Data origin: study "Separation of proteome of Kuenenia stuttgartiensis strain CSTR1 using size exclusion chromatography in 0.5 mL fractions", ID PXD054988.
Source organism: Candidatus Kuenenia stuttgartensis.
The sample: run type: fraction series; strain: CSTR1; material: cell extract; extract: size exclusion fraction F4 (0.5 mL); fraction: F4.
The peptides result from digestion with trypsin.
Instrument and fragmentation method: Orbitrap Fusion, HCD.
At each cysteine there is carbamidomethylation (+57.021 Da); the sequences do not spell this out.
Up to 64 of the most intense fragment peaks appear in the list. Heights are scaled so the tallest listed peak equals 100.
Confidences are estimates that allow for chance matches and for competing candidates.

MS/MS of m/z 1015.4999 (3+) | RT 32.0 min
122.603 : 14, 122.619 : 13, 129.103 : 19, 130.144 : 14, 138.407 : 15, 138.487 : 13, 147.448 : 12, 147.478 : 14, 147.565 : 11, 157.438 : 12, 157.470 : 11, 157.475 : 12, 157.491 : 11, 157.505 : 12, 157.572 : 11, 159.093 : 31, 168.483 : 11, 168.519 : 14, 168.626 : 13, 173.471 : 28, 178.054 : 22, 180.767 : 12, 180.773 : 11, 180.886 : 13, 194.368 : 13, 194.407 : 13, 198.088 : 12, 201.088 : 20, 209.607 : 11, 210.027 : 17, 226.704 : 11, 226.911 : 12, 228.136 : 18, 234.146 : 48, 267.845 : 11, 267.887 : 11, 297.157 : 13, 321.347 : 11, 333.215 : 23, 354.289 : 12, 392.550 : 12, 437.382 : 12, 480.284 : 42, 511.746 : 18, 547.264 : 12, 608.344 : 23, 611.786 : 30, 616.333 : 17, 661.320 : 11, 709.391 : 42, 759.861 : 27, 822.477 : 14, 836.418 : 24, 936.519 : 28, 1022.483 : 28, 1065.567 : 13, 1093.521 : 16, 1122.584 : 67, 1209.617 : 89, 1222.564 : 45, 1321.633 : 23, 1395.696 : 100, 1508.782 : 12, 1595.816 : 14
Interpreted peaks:
y1-H2O 129.103
imm. W 159.093
int(EA) 201.088
int(VQ) 228.136
y2 234.146
y3 333.215
y4 480.284
b10++ 511.746
b11++ 547.264
y5 608.344
b12++ 611.786
b6 616.333
b13++ 661.320
y6 709.391
b15-H2O++ 759.861
y7 822.477
b8 836.418
y8 936.519
b10 1022.483
y9 1065.567
b11 1093.521
y10 1122.584
y11 1209.617
b12 1222.564
b13 1321.633
y12 1395.696
y13 1508.782
y14 1595.816
Ranking: {"TSLKDAGYGEAEVQSIWSGENLTQFVSK": "very strong, 99%"}
PTMs: none
Monoisotopic mass: 3043.4775 Da
Error: +0.1 ppm
Share of listed intensity explained: 65%
Precursor neutral mass: 3043.478 Da
Residues the ladder does not order: T1-A6, G7-Y8, G9-E10, S27-K28